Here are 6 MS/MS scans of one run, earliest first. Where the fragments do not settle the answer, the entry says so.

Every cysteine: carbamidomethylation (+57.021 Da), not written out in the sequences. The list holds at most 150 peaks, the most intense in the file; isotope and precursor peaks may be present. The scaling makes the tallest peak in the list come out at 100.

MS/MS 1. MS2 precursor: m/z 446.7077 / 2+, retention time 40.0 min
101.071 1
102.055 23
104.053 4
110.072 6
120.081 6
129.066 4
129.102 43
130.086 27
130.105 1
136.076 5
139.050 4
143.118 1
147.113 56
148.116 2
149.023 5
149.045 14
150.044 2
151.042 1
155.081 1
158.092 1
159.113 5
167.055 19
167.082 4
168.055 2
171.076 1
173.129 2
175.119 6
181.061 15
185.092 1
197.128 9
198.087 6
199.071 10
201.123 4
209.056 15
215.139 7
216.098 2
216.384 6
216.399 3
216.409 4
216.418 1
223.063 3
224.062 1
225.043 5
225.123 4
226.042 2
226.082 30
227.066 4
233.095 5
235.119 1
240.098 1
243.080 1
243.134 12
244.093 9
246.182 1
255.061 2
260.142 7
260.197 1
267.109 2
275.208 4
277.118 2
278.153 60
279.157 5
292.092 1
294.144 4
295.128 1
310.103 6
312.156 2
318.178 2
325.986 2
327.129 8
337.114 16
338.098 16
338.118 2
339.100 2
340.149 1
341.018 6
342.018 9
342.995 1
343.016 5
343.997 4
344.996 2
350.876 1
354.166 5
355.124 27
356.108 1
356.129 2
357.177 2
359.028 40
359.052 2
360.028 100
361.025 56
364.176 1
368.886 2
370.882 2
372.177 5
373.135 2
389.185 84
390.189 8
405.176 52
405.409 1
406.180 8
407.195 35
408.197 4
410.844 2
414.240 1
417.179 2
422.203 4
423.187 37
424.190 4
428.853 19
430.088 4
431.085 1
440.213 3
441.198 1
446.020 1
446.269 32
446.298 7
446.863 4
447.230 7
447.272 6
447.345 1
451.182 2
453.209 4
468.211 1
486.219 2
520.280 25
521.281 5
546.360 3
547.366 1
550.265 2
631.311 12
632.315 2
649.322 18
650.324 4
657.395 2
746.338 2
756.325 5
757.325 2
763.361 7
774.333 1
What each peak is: y1+ +K (147.113), y2+ +M (278.153), y3+ +E (407.195), y4+ +I (520.280), y5+ +E (649.322), y6+ +N (763.361), b2+ +EN (244.093), b3+ +E (373.135), b4+ +I (486.219), y1-H2O+ (129.102), y1-NH3+ (130.086), y2-H2O+ (260.142), y3-H2O+ (389.185), y5-H2O+ (631.311), y6-NH3+ (746.338), b2-H2O+ (226.082), b2-NH3+ (227.066), b3-H2O+ (355.124), b3-NH3+ (356.108), b4-H2O+ (468.211), a1+ (102.055), a2+ (216.098), internal-EIE-H2O (354.166), internal-NEI (357.177), internal-EIE (372.177), imm. M (104.053), y1-H2O+ M+1 (130.105), y1+ M+1 (148.116), y2+ M+1 (279.157), b3-H2O+ M+1 (356.129), y3-H2O+ M+1 (390.189), y3+ M+1 (408.197), y4+ M+1 (521.281), y5-H2O+ M+1 (632.315), y5+ M+1 (650.324)
Assignment: ENEIEMK
Estimated probability: 0.95
Also possible: none close
Mods: none; Molecular formula: C36H61N9O15S; Calculated mass: 891.4008 Da; Backbone bonds with an ion: 6 of 6; Order not fixed by the main ion series: none

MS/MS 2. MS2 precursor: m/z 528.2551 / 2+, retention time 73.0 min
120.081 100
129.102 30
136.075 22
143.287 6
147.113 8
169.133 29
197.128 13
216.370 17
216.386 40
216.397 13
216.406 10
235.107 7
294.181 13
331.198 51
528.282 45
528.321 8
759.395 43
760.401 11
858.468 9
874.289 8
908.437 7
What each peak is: no ion series assigned
Assignment: none found

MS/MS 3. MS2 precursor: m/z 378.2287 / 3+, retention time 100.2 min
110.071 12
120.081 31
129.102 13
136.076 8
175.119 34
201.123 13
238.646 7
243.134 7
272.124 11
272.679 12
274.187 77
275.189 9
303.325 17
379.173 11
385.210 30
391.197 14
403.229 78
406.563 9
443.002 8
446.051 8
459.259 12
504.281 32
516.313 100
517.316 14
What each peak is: no ion series assigned
Assignment: unassigned

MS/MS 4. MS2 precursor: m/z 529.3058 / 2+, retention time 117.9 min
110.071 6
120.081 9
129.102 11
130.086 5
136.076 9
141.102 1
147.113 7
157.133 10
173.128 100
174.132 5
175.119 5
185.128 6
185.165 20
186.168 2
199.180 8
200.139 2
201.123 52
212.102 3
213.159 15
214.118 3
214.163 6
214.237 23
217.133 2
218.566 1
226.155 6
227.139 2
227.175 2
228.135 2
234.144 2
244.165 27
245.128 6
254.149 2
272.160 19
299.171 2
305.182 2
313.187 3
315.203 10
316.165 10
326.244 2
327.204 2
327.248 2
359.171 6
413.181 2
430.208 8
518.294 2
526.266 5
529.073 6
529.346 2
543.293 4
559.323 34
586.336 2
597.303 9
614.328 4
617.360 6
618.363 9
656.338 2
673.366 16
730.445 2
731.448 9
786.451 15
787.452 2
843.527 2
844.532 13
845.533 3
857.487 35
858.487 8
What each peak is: y1+ +K (147.113), y2+ +P (244.165), y3+ +A (315.203), y5+ +PF (559.323), y6+ +N (673.366), y7+ +L (786.451), y8+ +A (857.487), b2+ +SL (201.123), b3+ +A (272.160), y1-H2O+ (129.102), y1-NH3+ (130.086), y2-H2O+ (226.155), y2-NH3+ (227.139), y6-NH3+ (656.338), b3-H2O+ (254.149), a2+ (173.128), internal-LA-CO (157.133), internal-LA (185.128), internal-LN-CO (200.139), internal-NP (212.102), internal-PF-CO (217.133), internal-LN (228.135), internal-PF (245.128), internal-ALN (299.171), internal-PFA (316.165), internal-NPF (359.171), internal-NPFA (430.208), imm. F (120.081), a2+ M+1 (174.132), y7+ M+1 (787.452), y8+ M+1 (858.487)
Assignment: SLALNPFAPK
Estimated probability: 0.99
Also possible: none close
Mods: none; Molecular formula: C50H80N12O13; Calculated mass: 1056.5968 Da; Backbone bonds with an ion: 7 of 9; Order not fixed by the main ion series: S1-L2, P6-F7
Probably co-isolated: VLLIVNVASK, 2+, precursor 528.34. Ions: b2+ (213.159), y2+ (234.144), y3+ (305.182), b3+ (326.244), y5+ (518.294), y6+ (617.360), y7+ (730.445), y8+ (843.527)

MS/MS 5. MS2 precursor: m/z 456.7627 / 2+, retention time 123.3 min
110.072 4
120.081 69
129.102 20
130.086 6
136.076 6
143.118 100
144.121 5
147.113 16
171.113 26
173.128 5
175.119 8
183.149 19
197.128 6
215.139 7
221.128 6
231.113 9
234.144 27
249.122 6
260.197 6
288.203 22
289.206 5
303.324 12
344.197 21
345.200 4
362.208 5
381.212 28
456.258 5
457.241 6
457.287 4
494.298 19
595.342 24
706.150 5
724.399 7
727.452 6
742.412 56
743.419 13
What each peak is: y1+ +K (147.113), y2+ +S (234.144), y3+ +F (381.212), y4+ +L (494.298), y5+ +T (595.342), y6+ +F (742.412), b2+ +AV (171.113), y1-H2O+ (129.102), y1-NH3+ (130.086), y6-H2O+ (724.399), a2+ (143.118), internal-TL-H2O (197.128), internal-TL (215.139), internal-FT-CO (221.128), internal-FT-H2O (231.113), internal-FT (249.122), internal-FTL-H2O (344.197), internal-FTL (362.208), imm. F (120.081), a2+ M+1 (144.121), internal-FTL-H2O M+1 (345.200), y6+ M+1 (743.419)
Assignment: AVFTLFSK
Estimated probability: 0.98
Also possible: none close
Mods: none; Molecular formula: C45H69N9O11; Calculated mass: 911.5117 Da; Backbone bonds with an ion: 6 of 7; Order not fixed by the main ion series: A1-V2

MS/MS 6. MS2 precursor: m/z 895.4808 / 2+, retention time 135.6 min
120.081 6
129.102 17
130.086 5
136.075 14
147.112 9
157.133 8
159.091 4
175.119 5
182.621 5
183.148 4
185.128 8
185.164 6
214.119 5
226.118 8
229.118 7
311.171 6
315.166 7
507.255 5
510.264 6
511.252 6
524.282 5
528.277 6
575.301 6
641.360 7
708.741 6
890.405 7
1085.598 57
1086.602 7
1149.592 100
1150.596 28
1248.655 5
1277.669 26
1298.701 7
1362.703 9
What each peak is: no ion series assigned
Assignment: no peptide assigned

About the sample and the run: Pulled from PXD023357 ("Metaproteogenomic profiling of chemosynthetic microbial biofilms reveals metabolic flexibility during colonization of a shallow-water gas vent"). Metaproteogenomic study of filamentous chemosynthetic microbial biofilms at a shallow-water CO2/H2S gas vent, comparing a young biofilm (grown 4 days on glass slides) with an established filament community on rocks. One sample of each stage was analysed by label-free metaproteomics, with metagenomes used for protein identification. Recorded for this sample: organism: microbial mat metagenome (Epsilon- and Gammaproteobacteria); material: filamentous microbial biofilm; setting: shallow-water marine gas vent, about 3 m depth; extract: total protein, Laemmli buffer and urea, in-gel trypsin digest; method: label-free nanoLC-MS/MS, C18, Q Exactive HF, data-dependent acquisition. Proteolysis: trypsin.